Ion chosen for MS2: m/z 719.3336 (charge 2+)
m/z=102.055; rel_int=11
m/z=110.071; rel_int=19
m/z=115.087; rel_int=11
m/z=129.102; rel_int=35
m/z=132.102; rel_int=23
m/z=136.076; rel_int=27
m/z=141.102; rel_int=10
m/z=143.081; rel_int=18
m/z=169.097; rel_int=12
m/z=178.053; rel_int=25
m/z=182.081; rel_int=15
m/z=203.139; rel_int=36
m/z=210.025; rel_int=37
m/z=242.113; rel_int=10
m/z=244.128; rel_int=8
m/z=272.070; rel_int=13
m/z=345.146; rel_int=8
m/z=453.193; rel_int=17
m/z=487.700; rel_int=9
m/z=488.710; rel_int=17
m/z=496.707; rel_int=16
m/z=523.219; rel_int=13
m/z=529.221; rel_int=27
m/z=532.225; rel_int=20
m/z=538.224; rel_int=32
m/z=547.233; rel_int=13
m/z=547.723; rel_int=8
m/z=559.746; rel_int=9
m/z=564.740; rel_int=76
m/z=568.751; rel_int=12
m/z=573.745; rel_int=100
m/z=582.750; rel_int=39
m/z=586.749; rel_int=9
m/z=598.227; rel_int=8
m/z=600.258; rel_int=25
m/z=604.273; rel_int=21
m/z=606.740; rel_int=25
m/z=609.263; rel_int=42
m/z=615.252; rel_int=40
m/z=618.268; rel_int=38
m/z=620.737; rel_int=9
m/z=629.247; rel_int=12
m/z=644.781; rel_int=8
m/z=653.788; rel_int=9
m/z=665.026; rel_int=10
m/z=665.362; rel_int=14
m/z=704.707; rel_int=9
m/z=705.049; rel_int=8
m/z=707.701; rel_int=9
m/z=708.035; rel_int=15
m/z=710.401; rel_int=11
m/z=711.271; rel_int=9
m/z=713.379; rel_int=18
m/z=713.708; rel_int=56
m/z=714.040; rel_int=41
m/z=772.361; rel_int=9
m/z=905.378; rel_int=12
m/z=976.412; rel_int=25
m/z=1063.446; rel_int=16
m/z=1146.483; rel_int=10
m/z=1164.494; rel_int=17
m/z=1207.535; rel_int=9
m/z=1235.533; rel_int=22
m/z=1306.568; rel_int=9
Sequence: APC[Carbamidomethyl]SRSTSESTAAL
Confidence in the match: high
PTMs: carbamidomethylation on C3
Cleavages seen: 6 of 13
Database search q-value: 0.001
Order taken from the database: A1-P2, C3-E9
Assigned peaks:
m/z=102.055; rel_int=11; ann=imm. E
m/z=110.071; rel_int=19; ann=n/a
m/z=115.087; rel_int=11; ann=n/a
m/z=129.102; rel_int=35; ann=n/a
m/z=132.102; rel_int=23; ann=y1
m/z=136.076; rel_int=27; ann=n/a
m/z=141.102; rel_int=10; ann=a2
m/z=143.081; rel_int=18; ann=n/a
m/z=169.097; rel_int=12; ann=b2
m/z=178.053; rel_int=25; ann=n/a
m/z=182.081; rel_int=15; ann=n/a
m/z=203.139; rel_int=36; ann=y2
m/z=210.025; rel_int=37; ann=n/a
m/z=242.113; rel_int=10; ann=n/a
m/z=244.128; rel_int=8; ann=int. TAA
m/z=272.070; rel_int=13; ann=n/a
m/z=345.146; rel_int=8; ann=n/a
m/z=453.193; rel_int=17; ann=n/a
m/z=487.700; rel_int=9; ann=n/a
m/z=488.710; rel_int=17; ann=b9^2
m/z=496.707; rel_int=16; ann=n/a
m/z=523.219; rel_int=13; ann=b10-18^2
m/z=529.221; rel_int=27; ann=n/a
m/z=532.225; rel_int=20; ann=b10^2
m/z=538.224; rel_int=32; ann=n/a
m/z=547.233; rel_int=13; ann=n/a
m/z=547.723; rel_int=8; ann=n/a
m/z=559.746; rel_int=9; ann=n/a
m/z=564.740; rel_int=76; ann=n/a
m/z=568.751; rel_int=12; ann=n/a
m/z=573.745; rel_int=100; ann=b11-18^2
m/z=582.750; rel_int=39; ann=b11^2
m/z=586.749; rel_int=9; ann=n/a
m/z=598.227; rel_int=8; ann=n/a
m/z=600.258; rel_int=25; ann=n/a
m/z=604.273; rel_int=21; ann=n/a
m/z=606.740; rel_int=25; ann=n/a
m/z=609.263; rel_int=42; ann=b12-18^2
m/z=615.252; rel_int=40; ann=n/a
m/z=618.268; rel_int=38; ann=b12^2
m/z=620.737; rel_int=9; ann=n/a
m/z=629.247; rel_int=12; ann=n/a
m/z=644.781; rel_int=8; ann=b13-18^2
m/z=653.788; rel_int=9; ann=b13^2
m/z=665.026; rel_int=10; ann=n/a
m/z=665.362; rel_int=14; ann=n/a
m/z=704.707; rel_int=9; ann=n/a
m/z=705.049; rel_int=8; ann=n/a
m/z=707.701; rel_int=9; ann=n/a
m/z=708.035; rel_int=15; ann=n/a
m/z=710.401; rel_int=11; ann=n/a
m/z=711.271; rel_int=9; ann=n/a
m/z=713.379; rel_int=18; ann=n/a
m/z=713.708; rel_int=56; ann=n/a
m/z=714.040; rel_int=41; ann=n/a
m/z=772.361; rel_int=9; ann=n/a
m/z=905.378; rel_int=12; ann=n/a
m/z=976.412; rel_int=25; ann=b9
m/z=1063.446; rel_int=16; ann=b10
m/z=1146.483; rel_int=10; ann=b11-18
m/z=1164.494; rel_int=17; ann=b11
m/z=1207.535; rel_int=9; ann=a12
m/z=1235.533; rel_int=22; ann=b12
m/z=1306.568; rel_int=9; ann=b13

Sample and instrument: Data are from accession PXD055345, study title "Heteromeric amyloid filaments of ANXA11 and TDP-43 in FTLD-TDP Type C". In terms of species, the sample is from Homo sapiens. The sample: material: prefrontal cortex, sarkosyl-insoluble filament extract; clinical group: FTLD-TDP type C; extract: sarkosyl-insoluble, chymotrypsin digest; fraction: 1. Protein cleavage by chymotrypsin. The mass spectrometer used was Q Exactive Plus, with HCD as the fragmentation method.